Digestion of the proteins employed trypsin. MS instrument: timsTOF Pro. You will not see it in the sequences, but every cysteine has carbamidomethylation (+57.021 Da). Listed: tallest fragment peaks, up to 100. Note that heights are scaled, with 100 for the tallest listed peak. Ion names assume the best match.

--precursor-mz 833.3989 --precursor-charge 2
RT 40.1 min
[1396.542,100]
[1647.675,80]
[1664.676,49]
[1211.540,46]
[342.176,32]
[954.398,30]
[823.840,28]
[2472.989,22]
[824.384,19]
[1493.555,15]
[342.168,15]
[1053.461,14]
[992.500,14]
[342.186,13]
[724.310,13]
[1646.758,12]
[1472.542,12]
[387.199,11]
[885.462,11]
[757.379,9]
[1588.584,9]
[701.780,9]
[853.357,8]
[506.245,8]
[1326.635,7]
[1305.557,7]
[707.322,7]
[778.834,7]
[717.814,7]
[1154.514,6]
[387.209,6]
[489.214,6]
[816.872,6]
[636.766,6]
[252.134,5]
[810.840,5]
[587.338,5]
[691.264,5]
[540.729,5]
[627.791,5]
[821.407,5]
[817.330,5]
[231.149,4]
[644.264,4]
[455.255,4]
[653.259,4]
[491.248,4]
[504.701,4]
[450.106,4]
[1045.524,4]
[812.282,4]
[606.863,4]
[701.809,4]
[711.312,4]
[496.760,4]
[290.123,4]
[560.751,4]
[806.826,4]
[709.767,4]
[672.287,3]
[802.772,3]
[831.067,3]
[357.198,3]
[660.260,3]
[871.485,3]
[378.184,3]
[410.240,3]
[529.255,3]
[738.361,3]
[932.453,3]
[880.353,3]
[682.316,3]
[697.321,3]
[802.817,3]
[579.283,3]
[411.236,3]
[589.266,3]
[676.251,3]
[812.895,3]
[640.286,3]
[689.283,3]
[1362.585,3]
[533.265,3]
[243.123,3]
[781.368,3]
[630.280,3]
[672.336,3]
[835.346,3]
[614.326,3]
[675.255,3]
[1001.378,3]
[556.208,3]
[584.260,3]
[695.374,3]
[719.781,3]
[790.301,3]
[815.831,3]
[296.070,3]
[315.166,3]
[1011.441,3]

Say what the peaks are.
378.184 (y_3), 506.245 (y_4), 724.310 (y_6), 853.357 (y_7), 954.398 (y_8), 1053.461 (y_9), 1154.514 (y_10), 1211.540 (y_11), 342.176 (b_3), 455.255 (b_4), 489.214 (y_4-NH3), 835.346 (y_7-H2O), 695.374 (b_7-NH3), 824.384 (prec-H2O++)

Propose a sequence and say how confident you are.
VNQIGTVTESMQACK, probability 0.99

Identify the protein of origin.
phosphopyruvate hydratase (eno1b, A0A8C9ZJW5, Sander lucioperca), residues 341 to 355.

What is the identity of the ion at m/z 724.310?
It is y_6 at m/z 724.310: the last 6 residues (SMQACK), charge 1+.